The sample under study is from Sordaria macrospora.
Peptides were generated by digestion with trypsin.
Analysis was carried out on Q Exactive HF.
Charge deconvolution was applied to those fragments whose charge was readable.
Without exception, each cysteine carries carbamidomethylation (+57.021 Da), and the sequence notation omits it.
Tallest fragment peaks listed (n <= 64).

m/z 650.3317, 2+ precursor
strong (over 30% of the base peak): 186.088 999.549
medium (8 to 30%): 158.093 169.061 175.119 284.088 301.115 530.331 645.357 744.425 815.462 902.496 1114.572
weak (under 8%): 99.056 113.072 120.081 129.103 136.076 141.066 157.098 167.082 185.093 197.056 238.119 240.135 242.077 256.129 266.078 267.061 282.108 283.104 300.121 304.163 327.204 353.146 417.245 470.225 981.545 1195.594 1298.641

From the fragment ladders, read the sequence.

The precursor has m/z 650.3317 and charge 2+, which gives a neutral mass of 1298.649 Da.

y-ion series, C-terminus onward, starting at 19.018 (water plus a proton):
y1 175.119: +156.101 = R
y2 304.163: +129.044 = E
y3 417.245: +113.082 = L/I
y4 530.331: +113.086 = L/I
y5 645.357: +115.026 = D
y6 744.425: +99.068 = V
y7 815.462: +71.037 = A
y8 902.496: +87.034 = S
y9 999.549: +97.053 = P
y10 1114.572: +115.023 = D
The gap from the last y ion to the whole peptide (MH+) is 185.08, which corresponds to a mass that would fit A + N, or G + Q

b ions read from the N-terminal end; the starting point is a proton (1.007):
b2 186.088: +185.081 = a mass that would fit A + N, or G + Q
b3 301.115: +115.027 = D

Together the steps give [185.081 Da]DPSAVDLLER, with each open stretch written as its mass. Each L may be isoleucine.

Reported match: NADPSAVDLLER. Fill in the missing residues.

NA accounts for the 185.081 gap (calc. 185.080).
Its calculated mass is 1298.647 Da, and the precursor gives 1298.649.

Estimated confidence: 0.99
Annotation:
175.119: y(1)
304.163: y(2)
417.245: y(3)
530.331: y(4)
645.357: y(5)
744.425: y(6)
815.462: y(7)
902.496: y(8)
999.549: y(9)
1114.572: y(10)
186.088: b(2)
301.115: b(3)
981.545: y(9)-H2O
169.061: b(2)-NH3
283.104: b(3)-H2O
284.088: b(3)-NH3
158.093: a(2)
157.098: internal PS-CO
167.082: internal PS-H2O
185.093: internal PS
238.119: internal PSA-H2O
256.129: internal PSA
282.108: internal DPS-H2O
300.121: internal DPS
470.225: internal PSAVD